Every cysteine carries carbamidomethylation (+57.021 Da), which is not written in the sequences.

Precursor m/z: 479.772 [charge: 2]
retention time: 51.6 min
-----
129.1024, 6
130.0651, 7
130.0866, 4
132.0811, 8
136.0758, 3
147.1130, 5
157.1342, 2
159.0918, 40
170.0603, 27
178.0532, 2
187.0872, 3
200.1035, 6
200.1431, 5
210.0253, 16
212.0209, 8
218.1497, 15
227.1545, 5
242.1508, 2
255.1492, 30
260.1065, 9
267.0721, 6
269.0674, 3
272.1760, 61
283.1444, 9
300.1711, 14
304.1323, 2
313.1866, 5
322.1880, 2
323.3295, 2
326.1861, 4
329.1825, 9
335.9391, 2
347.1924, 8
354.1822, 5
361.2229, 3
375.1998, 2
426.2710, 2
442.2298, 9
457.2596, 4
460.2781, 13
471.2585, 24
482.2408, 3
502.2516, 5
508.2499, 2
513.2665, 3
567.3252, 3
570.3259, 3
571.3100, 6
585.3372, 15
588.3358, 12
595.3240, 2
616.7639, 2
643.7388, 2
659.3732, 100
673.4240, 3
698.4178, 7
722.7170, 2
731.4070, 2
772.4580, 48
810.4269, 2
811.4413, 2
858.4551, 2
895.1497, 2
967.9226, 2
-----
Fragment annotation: 147.1130 y1+, 218.1497 y2+, 347.1924 y3+, 460.2781 y4+, 588.3358 y5+, 659.3732 y6+, 772.4580 y7+, 300.1711 b2+, 129.1024 y1-H2O+, 130.0866 y1-NH3+, 329.1825 y3-H2O+, 570.3259 y5-H2O+, 571.3100 y5-NH3+, 482.2408 b4-NH3+, 595.3240 b5-NH3+, 272.1760 a2+, 471.2585 p-NH3++, 200.1035 internal AQ, 242.1508 internal QI, 313.1866 internal LAQ, 426.2710 internal LAQI, 442.2298 internal AQIE, 159.0918 imm(W)
Shortlist:
* WLAQIEAK (firm, 99%)
PTMs: none; Formula: C45H71N11O12; Share of listed intensity explained: 64%; Backbone bonds with an ion: 7 of 7; Order taken from the database: none

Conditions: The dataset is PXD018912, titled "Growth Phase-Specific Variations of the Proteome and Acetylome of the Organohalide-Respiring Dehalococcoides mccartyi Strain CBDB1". organism=Dehalococcoides mccartyi CBDB1. Urea lysis with freeze/thaw and sonication, DTT/IAA, trypsin digestion, C18 desalting; acetyl-lysine peptides enriched with PTMScan antibody beads; nanoLC C18 100 min gradient, Orbitrap Fusion or Q Exactive HF, HCD data-dependent acquisition. Experimental condition: strain: CBDB1; material: cells; medium: carbonate-buffered synthetic medium with acetate, hydrogen and 1,2,3-trichlorobenzene. Cleaved with trypsin.